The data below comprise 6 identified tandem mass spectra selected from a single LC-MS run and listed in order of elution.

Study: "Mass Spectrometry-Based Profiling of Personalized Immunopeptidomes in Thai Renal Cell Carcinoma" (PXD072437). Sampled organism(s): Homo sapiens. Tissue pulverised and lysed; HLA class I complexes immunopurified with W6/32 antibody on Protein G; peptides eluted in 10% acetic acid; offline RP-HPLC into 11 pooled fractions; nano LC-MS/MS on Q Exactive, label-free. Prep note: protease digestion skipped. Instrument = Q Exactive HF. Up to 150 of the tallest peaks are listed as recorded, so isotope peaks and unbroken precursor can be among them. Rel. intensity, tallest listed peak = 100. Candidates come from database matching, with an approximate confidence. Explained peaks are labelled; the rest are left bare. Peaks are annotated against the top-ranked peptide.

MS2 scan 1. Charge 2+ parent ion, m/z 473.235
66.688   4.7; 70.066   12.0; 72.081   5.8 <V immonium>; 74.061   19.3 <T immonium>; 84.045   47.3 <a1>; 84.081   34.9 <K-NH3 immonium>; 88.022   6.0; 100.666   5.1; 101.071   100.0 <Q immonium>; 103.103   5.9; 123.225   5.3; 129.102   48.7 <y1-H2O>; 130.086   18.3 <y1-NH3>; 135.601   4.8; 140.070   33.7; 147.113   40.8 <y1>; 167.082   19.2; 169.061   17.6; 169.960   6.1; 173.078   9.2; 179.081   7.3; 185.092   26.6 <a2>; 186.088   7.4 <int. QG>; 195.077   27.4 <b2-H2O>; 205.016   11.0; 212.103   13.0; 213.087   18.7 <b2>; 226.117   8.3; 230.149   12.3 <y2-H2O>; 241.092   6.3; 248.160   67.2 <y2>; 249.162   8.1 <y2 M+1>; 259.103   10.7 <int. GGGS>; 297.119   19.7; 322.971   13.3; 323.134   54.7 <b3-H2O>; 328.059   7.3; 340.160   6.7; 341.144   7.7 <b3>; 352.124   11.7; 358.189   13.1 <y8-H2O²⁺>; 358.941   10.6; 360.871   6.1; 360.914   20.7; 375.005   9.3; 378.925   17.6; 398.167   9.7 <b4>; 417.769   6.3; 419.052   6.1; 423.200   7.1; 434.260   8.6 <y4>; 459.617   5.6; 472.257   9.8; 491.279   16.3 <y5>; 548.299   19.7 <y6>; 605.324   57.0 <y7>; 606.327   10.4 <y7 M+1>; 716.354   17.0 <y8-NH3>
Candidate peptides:
1. [Gln->pyro-Glu]-QTQGGGSVTK | 0.99
Calculated mass: 944.4563 Da | Stretches of unproven order: Q1-T2, S7-V8

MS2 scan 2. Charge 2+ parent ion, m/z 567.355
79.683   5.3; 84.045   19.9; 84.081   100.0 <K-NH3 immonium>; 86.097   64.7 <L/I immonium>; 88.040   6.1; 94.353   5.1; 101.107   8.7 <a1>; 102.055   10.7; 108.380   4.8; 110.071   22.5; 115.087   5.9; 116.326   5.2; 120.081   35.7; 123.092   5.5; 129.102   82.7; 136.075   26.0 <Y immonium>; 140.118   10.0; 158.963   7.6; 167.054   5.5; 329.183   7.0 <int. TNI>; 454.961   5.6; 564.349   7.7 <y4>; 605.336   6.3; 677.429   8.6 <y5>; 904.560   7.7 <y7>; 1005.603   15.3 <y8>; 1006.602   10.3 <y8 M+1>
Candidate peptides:
1. KTNILLRYL | 0.99
Calculated mass: 1132.6968 Da | Stretches of unproven order: N3-I4, L6-L9

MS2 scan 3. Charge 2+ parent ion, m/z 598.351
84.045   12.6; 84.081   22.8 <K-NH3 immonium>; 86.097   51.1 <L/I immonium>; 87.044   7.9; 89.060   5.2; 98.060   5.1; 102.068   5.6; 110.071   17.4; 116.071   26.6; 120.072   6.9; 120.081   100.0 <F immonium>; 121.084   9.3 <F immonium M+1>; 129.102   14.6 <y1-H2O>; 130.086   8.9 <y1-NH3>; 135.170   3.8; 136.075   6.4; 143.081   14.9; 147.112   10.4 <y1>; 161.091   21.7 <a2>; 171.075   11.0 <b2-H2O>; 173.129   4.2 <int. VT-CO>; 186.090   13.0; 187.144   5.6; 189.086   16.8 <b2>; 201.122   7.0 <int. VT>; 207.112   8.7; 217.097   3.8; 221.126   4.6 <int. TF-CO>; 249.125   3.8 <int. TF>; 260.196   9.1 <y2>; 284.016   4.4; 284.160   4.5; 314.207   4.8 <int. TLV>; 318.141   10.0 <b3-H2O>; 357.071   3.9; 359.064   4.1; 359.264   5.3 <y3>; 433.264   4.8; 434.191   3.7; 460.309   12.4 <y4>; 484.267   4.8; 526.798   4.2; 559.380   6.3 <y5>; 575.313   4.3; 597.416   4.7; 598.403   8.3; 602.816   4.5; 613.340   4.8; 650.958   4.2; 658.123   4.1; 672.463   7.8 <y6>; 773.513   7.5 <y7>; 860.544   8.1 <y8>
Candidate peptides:
1. STFSTLVTVLK | 0.99
Calculated mass: 1194.6860 Da | Stretches of unproven order: S1-T2

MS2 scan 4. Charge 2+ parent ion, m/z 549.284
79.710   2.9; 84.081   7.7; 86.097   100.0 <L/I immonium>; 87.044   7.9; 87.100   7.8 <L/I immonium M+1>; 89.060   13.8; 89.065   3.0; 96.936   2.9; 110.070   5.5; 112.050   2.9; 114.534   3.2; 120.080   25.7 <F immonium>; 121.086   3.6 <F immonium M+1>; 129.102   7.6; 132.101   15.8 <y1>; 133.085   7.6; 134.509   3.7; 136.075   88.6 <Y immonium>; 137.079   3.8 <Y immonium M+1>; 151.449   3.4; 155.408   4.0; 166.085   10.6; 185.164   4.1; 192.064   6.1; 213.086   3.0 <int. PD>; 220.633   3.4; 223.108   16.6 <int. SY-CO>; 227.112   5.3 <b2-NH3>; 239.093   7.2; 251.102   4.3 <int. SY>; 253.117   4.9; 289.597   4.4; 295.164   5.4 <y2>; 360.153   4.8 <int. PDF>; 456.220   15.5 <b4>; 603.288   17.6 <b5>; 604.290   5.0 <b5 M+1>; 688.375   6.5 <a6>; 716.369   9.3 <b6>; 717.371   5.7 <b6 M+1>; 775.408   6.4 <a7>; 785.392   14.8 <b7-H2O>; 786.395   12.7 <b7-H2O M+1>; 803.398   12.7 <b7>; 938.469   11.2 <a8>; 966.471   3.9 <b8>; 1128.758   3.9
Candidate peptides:
1. SRPDFLSYL | 0.98
Calculated mass: 1096.5553 Da | Stretches of unproven order: S1-D4

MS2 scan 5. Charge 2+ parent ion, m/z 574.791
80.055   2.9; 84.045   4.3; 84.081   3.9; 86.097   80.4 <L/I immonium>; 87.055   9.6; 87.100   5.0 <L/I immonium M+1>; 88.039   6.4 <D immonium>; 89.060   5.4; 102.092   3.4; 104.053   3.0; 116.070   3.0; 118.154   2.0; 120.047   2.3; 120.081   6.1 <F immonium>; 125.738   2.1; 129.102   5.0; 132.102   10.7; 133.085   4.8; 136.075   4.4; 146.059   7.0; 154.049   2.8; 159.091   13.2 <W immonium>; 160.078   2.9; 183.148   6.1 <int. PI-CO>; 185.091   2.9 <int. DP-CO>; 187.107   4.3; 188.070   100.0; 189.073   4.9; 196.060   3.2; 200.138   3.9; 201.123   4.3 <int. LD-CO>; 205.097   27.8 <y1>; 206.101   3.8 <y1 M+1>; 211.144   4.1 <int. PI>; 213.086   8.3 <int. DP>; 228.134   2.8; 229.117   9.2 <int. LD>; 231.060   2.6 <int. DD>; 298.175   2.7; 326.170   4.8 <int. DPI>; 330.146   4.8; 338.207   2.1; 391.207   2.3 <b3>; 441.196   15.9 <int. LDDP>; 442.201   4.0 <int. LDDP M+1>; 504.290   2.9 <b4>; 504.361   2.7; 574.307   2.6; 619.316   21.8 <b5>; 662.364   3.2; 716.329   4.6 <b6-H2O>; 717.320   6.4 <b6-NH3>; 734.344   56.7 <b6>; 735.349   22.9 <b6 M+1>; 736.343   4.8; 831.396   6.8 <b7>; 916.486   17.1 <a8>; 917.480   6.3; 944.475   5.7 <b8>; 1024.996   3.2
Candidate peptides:
1. RSFLDDPIW | 0.99
Calculated mass: 1147.5662 Da | Stretches of unproven order: R1-F3

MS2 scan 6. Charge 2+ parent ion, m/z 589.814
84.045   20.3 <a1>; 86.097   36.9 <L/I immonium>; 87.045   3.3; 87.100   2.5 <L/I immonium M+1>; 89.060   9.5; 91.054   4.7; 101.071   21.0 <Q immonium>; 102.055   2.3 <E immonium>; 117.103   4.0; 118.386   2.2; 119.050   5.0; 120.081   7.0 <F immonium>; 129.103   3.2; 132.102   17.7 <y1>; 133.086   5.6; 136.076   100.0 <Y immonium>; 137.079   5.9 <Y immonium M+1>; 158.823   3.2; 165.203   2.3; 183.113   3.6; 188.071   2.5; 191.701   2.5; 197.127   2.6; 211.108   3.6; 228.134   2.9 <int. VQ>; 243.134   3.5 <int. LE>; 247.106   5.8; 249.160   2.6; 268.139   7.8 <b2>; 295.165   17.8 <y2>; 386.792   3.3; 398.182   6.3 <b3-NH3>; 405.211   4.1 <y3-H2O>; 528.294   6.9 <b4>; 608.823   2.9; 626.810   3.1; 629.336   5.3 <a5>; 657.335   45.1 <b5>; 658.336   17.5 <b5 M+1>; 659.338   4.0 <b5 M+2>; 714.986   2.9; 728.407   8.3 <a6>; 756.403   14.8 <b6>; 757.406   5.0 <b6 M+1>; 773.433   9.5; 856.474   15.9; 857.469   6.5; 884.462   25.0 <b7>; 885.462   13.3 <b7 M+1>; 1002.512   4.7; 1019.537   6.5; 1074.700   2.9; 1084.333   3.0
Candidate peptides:
1. [Gln->pyro-Glu]-QRFLEVQYL | 0.99
Calculated mass: 1177.6132 Da | Stretches of unproven order: Q1-R2, F3-L4